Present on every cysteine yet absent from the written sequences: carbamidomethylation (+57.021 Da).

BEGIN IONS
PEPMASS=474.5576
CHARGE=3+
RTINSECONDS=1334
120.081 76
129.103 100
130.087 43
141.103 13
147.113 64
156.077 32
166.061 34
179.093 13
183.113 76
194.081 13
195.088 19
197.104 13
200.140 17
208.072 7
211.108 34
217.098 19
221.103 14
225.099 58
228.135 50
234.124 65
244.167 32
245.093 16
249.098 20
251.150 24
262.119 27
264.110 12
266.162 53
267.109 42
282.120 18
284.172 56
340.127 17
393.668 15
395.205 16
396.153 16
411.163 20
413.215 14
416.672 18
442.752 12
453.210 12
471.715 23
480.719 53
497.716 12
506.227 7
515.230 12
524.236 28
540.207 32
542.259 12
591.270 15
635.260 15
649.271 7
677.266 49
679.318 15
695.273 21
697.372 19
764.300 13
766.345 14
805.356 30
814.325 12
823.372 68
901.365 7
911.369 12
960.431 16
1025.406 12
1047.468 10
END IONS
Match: LNFSHGSHEEHK 99%
PTMs: none; Matched intensity: 51%; From protein: Pyruvate kinase (pyk, Q73JX8); Protein's organism: Treponema denticola; Precursor neutral mass: 1420.651 Da; Order not shown by the fragments: L1-N2
Peak labels: immonium F = 120.081, y1-H2O = 129.103, y1-NH3 = 130.087, y1 = 147.113, a2 = 200.140, b2-NH3 = 211.108, b2 = 228.135, internal-SHG-H2O = 264.110, y2-H2O = 266.162, internal-SHG = 282.120, y2 = 284.172, y3-H2O = 395.205, internal-HEE = 396.153, internal-GSHE = 411.163, y3 = 413.215, y8-H2O++ = 471.715, y8++ = 480.719, y9-H2O++ = 515.230, y9++ = 524.236, y4 = 542.259, y5 = 679.318, y6 = 766.345, y7-H2O = 805.356, y7 = 823.372, y8 = 960.431, y9 = 1047.468

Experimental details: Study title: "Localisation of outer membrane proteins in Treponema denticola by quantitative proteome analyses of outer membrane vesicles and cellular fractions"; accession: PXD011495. The sample derives from Treponema denticola ATCC 35405. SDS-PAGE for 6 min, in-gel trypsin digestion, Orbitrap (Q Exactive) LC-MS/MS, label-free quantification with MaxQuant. Sample conditions: strain: ATCC 35405. The protease used was trypsin. Instrument: Q Exactive (fragmentation by HCD).